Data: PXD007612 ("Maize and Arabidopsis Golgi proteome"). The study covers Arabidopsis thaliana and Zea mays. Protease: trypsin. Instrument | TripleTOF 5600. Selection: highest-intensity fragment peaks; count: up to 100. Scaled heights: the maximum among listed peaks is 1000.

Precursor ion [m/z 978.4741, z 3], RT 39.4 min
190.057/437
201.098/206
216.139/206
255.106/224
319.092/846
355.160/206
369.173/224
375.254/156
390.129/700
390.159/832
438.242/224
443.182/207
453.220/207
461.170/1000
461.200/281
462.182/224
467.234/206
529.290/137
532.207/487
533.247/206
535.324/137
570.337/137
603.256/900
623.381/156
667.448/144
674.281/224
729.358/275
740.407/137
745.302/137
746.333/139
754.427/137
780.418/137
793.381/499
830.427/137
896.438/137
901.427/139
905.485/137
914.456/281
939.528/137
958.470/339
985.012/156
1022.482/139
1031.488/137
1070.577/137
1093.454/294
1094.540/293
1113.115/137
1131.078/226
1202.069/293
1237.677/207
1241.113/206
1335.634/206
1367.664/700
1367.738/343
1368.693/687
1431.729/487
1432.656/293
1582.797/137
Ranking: {"(+42.01)-M(+15.99)EAAAAAAGVELGSSKPQIATQAEM(+15.99)AEAR": "99%"}
Modifications: acetylation on the N-terminus, oxidation on M1 and oxidation on M25; Monoisotopic mass: 2932.3906 Da; Intensity explained: 48%; Cleavages seen: 15 of 28; From protein: NADH dehydrogenase [ubiquinone] 1 beta subcomplex subunit 7 (LOC100283425, B4FLH6)
Assignments:
793.381	y7
461.200	y8^2
1022.482	y9
1093.454	y10
1431.729	y13
780.418	y14^2
190.057	b1
319.092	b2
390.129	b3
461.170	b4
532.207	b5
603.256	b6
674.281	b7
745.302	b8
901.427	b10
729.358	y7-CH4SO
958.470	y9-CH4SO
1582.797	b17-NH3
1335.634	b27-H2O^2
216.139	int(SK)
462.182	b4 M+1